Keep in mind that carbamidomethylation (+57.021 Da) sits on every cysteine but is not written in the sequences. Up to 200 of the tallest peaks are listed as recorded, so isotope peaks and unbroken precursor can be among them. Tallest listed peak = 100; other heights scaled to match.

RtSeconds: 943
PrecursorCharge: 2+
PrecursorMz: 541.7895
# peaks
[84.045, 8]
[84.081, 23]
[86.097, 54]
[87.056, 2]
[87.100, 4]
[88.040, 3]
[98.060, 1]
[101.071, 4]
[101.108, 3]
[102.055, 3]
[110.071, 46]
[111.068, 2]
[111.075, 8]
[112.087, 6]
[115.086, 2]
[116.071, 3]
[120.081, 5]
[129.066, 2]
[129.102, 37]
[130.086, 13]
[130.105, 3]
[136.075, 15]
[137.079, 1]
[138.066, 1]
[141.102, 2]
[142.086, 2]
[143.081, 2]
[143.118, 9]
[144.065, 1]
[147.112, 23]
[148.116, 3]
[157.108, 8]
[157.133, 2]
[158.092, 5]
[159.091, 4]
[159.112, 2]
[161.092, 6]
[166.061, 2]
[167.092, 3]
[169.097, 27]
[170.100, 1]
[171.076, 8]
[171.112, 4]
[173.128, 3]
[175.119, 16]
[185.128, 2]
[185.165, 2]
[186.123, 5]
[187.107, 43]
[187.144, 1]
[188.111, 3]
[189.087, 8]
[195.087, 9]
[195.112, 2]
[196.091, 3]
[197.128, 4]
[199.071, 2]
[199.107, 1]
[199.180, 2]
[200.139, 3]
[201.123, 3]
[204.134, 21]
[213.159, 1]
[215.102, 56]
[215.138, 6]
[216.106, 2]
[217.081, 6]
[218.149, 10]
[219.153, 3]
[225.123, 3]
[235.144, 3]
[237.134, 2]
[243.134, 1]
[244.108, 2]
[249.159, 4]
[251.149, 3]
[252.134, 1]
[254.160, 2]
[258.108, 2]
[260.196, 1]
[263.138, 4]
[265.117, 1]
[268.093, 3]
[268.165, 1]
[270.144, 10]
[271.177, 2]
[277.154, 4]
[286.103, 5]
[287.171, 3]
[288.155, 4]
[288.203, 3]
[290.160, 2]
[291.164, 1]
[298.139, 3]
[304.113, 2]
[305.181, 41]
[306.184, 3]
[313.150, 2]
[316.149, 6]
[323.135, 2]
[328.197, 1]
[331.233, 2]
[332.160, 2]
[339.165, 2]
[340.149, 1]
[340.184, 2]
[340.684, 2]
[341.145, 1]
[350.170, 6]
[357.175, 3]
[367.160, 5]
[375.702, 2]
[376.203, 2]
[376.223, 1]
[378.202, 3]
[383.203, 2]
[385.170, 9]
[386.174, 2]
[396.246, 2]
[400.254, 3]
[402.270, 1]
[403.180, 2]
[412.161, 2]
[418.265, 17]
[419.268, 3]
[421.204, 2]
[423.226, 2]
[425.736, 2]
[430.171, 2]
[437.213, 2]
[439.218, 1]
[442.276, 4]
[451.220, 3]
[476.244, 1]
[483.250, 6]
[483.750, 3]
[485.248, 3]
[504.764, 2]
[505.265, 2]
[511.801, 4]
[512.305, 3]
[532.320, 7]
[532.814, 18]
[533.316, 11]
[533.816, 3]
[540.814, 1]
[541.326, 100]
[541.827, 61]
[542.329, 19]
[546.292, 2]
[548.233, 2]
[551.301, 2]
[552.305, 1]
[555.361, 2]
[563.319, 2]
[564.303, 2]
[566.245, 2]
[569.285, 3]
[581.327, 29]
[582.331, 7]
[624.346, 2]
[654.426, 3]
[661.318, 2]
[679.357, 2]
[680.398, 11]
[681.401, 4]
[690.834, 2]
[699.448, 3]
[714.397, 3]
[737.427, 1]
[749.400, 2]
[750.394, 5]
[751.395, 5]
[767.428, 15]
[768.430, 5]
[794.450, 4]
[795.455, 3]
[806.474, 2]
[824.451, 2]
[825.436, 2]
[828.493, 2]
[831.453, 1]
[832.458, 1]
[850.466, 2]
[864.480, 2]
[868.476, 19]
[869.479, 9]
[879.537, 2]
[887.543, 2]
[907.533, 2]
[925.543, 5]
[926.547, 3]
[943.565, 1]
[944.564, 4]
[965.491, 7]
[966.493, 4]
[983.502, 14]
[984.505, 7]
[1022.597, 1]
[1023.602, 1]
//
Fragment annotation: 147.11: y1+, 204.13: y2+, 305.18: y3+, 418.27: y4+, 581.33: y5+, 680.40: y6+, 767.43: y7+, 868.48: y8+, 983.50: y9+, 215.10: b2+, 316.15: b3+, 403.18: b4+, 129.10: y1-H2O+, 130.09: y1-NH3+, 186.12: y2-H2O+, 287.17: y3-H2O+, 400.25: y4-H2O+, 563.32: y5-H2O+, 564.30: y5-NH3+, 375.70: y7-NH3++, 850.47: y8-H2O+, 425.74: y8-H2O++, 965.49: y9-H2O+, 483.25: y9-H2O++, 298.14: b3-H2O+, 385.17: b4-H2O+, 187.11: a2+, 288.16: a3+, 161.09: int TS-CO, 171.08: int TS-H2O, 187.14: int LT-CO, 189.09: int TS, 197.13: int LT-H2O, 199.07: int DT-H2O, 215.14: int LT, 217.08: int DT, 235.14: int VY-CO, 249.16: int YL-CO, 263.14: int VY, 277.15: int YL, 286.10: int DTS-H2O, 304.11: int DTS, 332.16: int SVY-H2O, 350.17: int SVY, 376.22: int VYL, 378.20: int YLT, 451.22: int TSVY, 84.08: imm(K-NH3), 86.10: imm(L/I), 88.04: imm(D), 101.11: imm(K), 136.08: imm(Y), 87.10: imm(L/I) isotope, 130.11: y1-H2O+ isotope, 137.08: imm(Y) isotope, 148.12: y1+ isotope, 188.11: a2+ isotope, 216.11: b2+ isotope, 306.18: y3+ isotope, 386.17: b4-H2O+ isotope, 419.27: y4+ isotope, 483.75: y9-H2O++ isotope, 582.33: y5+ isotope, 681.40: y6+ isotope, 768.43: y7+ isotope, 869.48: y8+ isotope, 966.49: y9-H2O+ isotope, 984.51: y9+ isotope
Rank 1: VDTSVYLTGK - 0.99
PTMs: none
Chemical formula: C48H79N11O17
Calculated mass: 1081.5655 Da
Intensity explained: 50%
Bonds covered: 9 of 9
From protein: Basic membrane protein family protein (COPRO5265_0859, B5Y8V0)
Protein positions: 307-316
Organism: Coprothermobacter proteolyticus
Order taken from the database: none
Likely interfering peptide: RPEAGLLGIR (2+), giving 175.12: y1+, 254.16: b2+, 288.20: y2+, 383.20: b3+, 624.35: b6+, 699.45: y7+, 737.43: b7+, 794.45: b8+, 828.49: y8+, 907.53: b9+, 925.54: y9+

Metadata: The sample: organism: SEM1b microbial consortium (Ruminiclostridium thermocellum, Coprothermobacter proteolyticus, Methanothermobacter thermautotrophicus and others); material: cells from culture; medium: spruce cellulose medium; time: 18 h. Enzyme used for proteolysis: trypsin. Setup: Q Exactive, HCD.